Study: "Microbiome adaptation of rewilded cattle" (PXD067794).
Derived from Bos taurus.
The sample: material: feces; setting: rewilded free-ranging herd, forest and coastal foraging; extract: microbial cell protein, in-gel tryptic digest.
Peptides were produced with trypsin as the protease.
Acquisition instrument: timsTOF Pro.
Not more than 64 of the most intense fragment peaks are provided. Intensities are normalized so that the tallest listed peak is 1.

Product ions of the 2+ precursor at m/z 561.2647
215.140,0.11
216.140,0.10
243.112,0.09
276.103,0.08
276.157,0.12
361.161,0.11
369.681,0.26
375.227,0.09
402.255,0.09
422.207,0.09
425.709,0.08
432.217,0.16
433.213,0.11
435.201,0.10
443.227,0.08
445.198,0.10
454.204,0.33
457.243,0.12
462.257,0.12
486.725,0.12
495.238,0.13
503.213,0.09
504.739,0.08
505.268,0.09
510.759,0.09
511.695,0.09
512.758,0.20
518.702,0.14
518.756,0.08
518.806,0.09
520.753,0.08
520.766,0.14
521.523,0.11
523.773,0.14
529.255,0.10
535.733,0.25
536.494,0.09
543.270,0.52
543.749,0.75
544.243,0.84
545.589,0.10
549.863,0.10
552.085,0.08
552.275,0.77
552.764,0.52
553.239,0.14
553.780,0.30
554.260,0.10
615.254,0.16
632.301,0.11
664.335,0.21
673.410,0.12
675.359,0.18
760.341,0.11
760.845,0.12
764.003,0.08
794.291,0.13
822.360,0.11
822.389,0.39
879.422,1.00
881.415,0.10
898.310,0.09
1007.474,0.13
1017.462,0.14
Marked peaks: 276.157 y2 +EK; 375.227 y3 +V; 462.257 y4 +S; 664.335 y5 +W[Oxidation]; 822.389 y7 +GT; 879.422 y8 +G; 1007.474 y9 +Q; 243.112 b2 +NQ; 495.238 y9-H2O(2+)
Sequence: NQGGTW[Oxidation]SVEK [90%]
Monoisotopic mass: 1120.5149 Da; Explained intensity: 19%; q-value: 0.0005; Protein match: Methanethiol oxidase (SELENBP1, Q2KJ32); Location: 280-289; Organism: Bos taurus; Order not shown by the fragments: G4-T5, E9-K10